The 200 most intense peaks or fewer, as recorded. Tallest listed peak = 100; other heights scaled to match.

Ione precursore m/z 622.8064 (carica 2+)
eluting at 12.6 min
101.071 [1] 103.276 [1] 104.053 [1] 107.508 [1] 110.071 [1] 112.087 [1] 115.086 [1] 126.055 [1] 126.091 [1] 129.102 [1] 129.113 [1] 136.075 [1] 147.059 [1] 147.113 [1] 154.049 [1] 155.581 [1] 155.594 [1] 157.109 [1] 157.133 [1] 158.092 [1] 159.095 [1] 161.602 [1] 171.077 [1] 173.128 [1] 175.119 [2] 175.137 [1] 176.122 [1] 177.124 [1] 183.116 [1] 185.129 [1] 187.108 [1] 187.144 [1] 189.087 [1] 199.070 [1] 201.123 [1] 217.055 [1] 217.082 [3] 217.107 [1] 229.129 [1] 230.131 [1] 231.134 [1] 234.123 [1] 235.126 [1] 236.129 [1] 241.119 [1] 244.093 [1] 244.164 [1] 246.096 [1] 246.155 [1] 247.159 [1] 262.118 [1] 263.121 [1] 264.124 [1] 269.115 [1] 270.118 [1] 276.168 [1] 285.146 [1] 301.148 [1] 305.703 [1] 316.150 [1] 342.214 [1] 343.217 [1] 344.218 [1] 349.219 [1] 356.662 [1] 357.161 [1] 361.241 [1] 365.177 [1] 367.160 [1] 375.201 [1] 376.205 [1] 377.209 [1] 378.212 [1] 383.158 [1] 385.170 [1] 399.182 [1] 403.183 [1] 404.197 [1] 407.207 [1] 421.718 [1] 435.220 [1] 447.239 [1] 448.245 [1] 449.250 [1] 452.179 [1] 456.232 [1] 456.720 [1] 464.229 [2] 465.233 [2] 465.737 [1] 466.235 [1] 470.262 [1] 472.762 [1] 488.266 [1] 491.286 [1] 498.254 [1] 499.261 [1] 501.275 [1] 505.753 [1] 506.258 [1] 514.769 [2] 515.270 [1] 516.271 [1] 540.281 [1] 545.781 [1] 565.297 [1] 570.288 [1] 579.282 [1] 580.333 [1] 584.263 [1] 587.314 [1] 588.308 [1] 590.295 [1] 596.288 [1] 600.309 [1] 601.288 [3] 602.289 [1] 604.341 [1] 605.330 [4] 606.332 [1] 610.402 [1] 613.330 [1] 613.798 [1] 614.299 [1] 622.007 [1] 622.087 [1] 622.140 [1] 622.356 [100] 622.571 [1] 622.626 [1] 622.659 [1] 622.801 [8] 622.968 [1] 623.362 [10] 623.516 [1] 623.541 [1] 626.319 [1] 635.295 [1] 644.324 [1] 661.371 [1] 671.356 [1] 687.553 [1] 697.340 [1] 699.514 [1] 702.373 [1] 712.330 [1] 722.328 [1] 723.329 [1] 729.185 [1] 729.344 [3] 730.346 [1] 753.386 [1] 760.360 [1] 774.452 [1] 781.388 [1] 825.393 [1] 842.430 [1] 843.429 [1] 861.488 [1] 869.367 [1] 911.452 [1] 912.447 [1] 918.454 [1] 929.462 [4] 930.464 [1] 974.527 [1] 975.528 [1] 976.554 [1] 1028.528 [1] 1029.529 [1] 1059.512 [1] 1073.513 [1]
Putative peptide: SEVSLQHGMTR (0.99)
Elemental formula: C50H85N17O18S; Cleavages seen: 9 of 10; Source protein: RNA polymerase, sigma 54 subunit, RpoN (Amuc_0021, B2UL79); Protein positions: 2-12; Precursor neutral mass: 1243.598 Da
Ions assigned:
101.071 imm. Q
104.053 imm. M
110.071 imm. H
112.087 imm. R-NH3
129.113 imm. R
157.109 y1-H2O
158.092 y1-NH3
173.128 int. SL-CO
175.119 y1
176.122 y1 iso1
177.124 y1 iso2
187.108 int. VS
189.087 a2
199.070 b2-H2O
201.123 int. SL
217.082 b2
276.168 y2
301.148 y5(2+)
316.150 b3
356.662 y6-NH3(2+)
357.161 y6-NH3(2+) iso1
365.177 y6(2+)
385.170 b4-H2O
403.183 b4
407.207 y3
421.718 y7(2+)
456.232 y8-H2O(2+)
456.720 y8-NH3(2+)
464.229 y4
465.233 y8(2+)
465.737 y8(2+) iso1
466.235 y8(2+) iso2
498.254 b5-H2O
499.261 b5-H2O iso1
506.258 y9-NH3(2+)
514.769 y9(2+)
515.270 y9(2+) iso1
570.288 y10-H2O(2+)
584.263 y5-NH3
601.288 y5
602.289 y5 iso1
613.798 prec-H2O(2+)
614.299 prec-H2O(2+) iso1
626.319 b6-H2O
644.324 b6
729.344 y6
730.346 y6 iso1
753.386 a7
781.388 b7
825.393 y7-NH3
842.430 y7
843.429 y7 iso1
911.452 y8-H2O
929.462 y8
930.464 y8 iso1
1028.528 y9
1029.529 y9 iso1

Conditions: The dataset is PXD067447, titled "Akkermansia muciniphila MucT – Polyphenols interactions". The sample is from Akkermansia muciniphila ATCC BAA-835. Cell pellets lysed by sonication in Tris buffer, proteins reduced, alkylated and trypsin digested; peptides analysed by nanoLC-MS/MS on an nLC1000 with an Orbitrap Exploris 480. Sample details: strain: MucT (ATCC BAA-835); material: cells; medium: basal medium; treatment: vehicle control; time: 12 h. The peptides come from proteins digested with trypsin. Run on Orbitrap Exploris 480, fragmented with HCD.